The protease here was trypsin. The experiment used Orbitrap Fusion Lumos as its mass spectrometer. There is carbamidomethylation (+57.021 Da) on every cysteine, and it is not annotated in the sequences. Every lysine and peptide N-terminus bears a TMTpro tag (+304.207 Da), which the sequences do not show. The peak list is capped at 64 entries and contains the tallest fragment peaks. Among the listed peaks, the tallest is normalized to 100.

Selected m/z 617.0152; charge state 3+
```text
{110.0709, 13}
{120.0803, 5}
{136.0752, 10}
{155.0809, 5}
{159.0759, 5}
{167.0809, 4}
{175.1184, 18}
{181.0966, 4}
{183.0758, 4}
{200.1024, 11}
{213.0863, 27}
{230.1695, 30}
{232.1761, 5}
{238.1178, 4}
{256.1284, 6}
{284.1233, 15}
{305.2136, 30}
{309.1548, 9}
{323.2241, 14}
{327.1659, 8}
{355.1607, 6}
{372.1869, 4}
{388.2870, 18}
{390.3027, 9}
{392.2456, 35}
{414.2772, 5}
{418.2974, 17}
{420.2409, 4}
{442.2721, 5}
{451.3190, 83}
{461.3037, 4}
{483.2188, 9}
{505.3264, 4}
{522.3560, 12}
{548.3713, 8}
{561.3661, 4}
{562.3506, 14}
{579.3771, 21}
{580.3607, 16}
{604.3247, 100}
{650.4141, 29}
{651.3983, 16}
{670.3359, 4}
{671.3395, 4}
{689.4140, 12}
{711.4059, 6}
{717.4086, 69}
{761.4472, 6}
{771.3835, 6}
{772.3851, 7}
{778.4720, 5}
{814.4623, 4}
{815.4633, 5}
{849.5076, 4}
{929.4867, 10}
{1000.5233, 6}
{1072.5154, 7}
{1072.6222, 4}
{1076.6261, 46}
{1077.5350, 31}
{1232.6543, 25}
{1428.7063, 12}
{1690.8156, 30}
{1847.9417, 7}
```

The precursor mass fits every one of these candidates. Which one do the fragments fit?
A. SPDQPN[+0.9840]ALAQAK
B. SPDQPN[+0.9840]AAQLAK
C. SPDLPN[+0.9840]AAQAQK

(C)

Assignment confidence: 99%
What each peak is:
- b3, 604.3247
- y1, 451.3190
- b4, 717.4086
- b1, 392.2456
- whole tag, 305.2136
- y3, 650.4141
- internal-PD, 213.0863
- y2, 579.3771
- internal-PN[+0.9840]A, 284.1233
- y2-NH3, 562.3506
- a4, 689.4140
- internal-AQ, 200.1024
- b6, 929.4867
- internal-PN[+0.9840]AAQ, 483.2188
- y4-NH3, 761.4472
- internal-PN[+0.9840]AA, 355.1607
- b7, 1000.5233
- y4, 778.4720
- y2-H2O, 561.3661
- a2, 461.3037
- y5, 849.5076
- b5, 814.4623